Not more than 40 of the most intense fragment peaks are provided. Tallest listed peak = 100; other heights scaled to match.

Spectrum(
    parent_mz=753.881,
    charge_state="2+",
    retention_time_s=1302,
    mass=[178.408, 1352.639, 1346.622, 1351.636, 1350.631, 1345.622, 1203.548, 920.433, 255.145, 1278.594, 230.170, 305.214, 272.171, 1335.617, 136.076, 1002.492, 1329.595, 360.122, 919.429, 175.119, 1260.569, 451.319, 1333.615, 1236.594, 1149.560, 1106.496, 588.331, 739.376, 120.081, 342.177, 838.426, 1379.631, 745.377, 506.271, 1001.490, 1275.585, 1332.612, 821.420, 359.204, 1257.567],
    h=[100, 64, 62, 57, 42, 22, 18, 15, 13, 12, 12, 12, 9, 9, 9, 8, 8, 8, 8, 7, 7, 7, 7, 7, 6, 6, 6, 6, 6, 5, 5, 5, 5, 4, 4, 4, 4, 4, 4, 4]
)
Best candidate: [TMTpro]-PGEYSYFSPR
Est. probability: 90%
Modifications: a TMTpro tag on the N-terminus | Monoisotopic mass: 1505.7475 Da | Share of listed intensity explained: 15% | Taxon: Homo sapiens | Residues the ladder does not order: P1-E3, Y4-S5
Ion assignments: 120.081: immonium F | 136.076: immonium Y | 175.119: y1+ | 255.145: y2-NH3+ | 272.171: y2+ | 305.214: tag ion | 342.177: y3-NH3+ | 359.204: y3+ | 506.271: y4+ | 588.331: b3+ | 838.426: b5+ | 919.429: y7+ | 1001.490: b6+

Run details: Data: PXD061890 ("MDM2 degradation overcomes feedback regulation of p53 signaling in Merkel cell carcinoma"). The sample analysed here came from Homo sapiens. Proteins were cut into peptides with trypsin. MS instrument: Orbitrap Fusion Lumos | fragmentation: HCD.